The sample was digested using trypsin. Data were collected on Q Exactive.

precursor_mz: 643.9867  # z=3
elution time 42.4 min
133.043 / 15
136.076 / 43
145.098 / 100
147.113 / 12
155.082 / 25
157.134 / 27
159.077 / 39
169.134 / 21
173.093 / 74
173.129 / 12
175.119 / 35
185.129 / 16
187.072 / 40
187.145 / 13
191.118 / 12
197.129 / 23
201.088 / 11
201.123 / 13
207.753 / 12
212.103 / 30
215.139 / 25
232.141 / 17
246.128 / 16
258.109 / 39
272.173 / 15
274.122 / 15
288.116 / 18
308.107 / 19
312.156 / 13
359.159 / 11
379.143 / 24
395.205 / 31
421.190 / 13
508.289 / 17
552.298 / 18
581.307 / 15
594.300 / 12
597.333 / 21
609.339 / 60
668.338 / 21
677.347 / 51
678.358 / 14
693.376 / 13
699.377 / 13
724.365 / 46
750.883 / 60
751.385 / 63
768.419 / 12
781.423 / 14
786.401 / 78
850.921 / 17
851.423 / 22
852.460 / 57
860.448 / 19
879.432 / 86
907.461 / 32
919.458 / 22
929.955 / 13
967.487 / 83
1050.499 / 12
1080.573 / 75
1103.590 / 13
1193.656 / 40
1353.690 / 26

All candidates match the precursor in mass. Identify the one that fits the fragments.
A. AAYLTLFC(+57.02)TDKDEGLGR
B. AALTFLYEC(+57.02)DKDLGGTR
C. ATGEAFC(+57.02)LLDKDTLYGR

ATGEAFC(+57.02)LLDKDTLYGR, listed as C. Matched b and y ions by option: 3 for A, 2 for B and 20 for C.

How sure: secure
Peak annotations:
133.04,immonium C(cam)
136.08,immonium Y
145.10,a(2)
155.08,b(2)-H2O
159.08,int(TG)
173.09,b(2)
175.12,y(1)
187.07,int(GE)
187.15,int(TL-CO)
197.13,int(TL-H2O)
201.09,int(EA)
212.10,b(3)-H2O
215.14,int(TL)
232.14,y(2)
246.13,int(C(+57.02)L-CO)
258.11,int(GEA)
274.12,int(C(+57.02)L)
308.11,int(FC(+57.02))
359.16,b(4)
379.14,int(AFC(+57.02))
395.21,y(3)
421.19,int(FC(+57.02)L)
508.29,y(4)
597.33,y(10)++
609.34,y(5)
668.34,y(11)-H2O++
677.35,y(11)++
724.37,y(6)
750.88,y(12)++
751.39,y(12)++ isotope
786.40,y(13)++
850.92,y(14)++
851.42,y(14)++ isotope
852.46,y(7)
879.43,y(15)++
929.96,y(16)++
967.49,y(8)
1080.57,y(9)
1193.66,y(10)
1353.69,y(11)